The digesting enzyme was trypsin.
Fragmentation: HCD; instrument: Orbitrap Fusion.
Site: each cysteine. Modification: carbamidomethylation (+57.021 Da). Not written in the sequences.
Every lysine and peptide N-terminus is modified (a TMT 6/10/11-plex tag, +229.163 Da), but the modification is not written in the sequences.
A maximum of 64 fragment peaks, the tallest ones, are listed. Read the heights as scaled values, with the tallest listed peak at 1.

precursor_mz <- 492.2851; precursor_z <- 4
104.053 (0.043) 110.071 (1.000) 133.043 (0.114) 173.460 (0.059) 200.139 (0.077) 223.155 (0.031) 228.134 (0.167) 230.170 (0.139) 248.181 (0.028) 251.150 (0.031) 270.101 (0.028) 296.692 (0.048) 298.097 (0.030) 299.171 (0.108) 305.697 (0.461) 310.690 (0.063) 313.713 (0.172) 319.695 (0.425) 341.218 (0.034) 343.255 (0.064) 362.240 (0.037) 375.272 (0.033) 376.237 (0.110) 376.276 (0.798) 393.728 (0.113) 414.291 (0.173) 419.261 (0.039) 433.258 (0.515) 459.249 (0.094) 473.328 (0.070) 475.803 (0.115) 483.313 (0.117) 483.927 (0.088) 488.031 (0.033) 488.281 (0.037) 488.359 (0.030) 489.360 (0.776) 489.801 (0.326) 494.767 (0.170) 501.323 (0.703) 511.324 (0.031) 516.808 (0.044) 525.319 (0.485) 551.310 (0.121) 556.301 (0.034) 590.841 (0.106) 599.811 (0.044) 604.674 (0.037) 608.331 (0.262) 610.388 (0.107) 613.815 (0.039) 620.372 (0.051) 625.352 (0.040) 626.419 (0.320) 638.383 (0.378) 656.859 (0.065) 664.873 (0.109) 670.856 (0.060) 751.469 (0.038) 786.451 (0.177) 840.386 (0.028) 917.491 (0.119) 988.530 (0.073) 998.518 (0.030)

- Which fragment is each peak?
  110.071 = immonium H, 376.276 = y1, 489.360 = y2, 501.323 = b3, 433.258 = b6^2+, 525.319 = b8^2+, 319.695 = b4^2+, 638.383 = b4, 489.801 = b7^2+, 626.419 = y3, 608.331 = y8^2+, 786.451 = y4, 414.291 = b2, 313.713 = y3^2+, 494.767 = y6^2+, 228.134 = internal-LN, 230.170 = tag ion, 551.310 = y7^2+, 917.491 = y5, 483.313 = b3-H2O, 133.043 = immonium C(cam), 393.728 = y4^2+, 376.237 = b5^2+, 664.873 = y9^2+, 299.171 = internal-NLA, 610.388 = a4, 590.841 = b9^2+, 459.249 = y5^2+, 200.139 = internal-LN-CO, 988.530 = y6, 473.328 = a3, 343.255 = b1, 310.690 = b4-H2O^2+, 670.856 = b10^2+, 620.372 = b4-H2O, 516.808 = b8-NH3^2+, 104.053 = immonium M, 751.469 = b5, 488.281 = parent-NH3^4+ isotope, 341.218 = internal-LNL, 488.031 = parent-NH3^4+, 223.155 = internal-HL-CO, 251.150 = internal-HL, 298.097 = internal-CH, 270.101 = internal-CH-CO

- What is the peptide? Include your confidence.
  LASHLNLAMCHLK
Reliability: firm

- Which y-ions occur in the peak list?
  y1, y2, y3, y4, y5, y6, y7, y8 and y9.

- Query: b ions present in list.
  b1, b2, b3, b4, b5, b6, b7, b8, b9 and b10.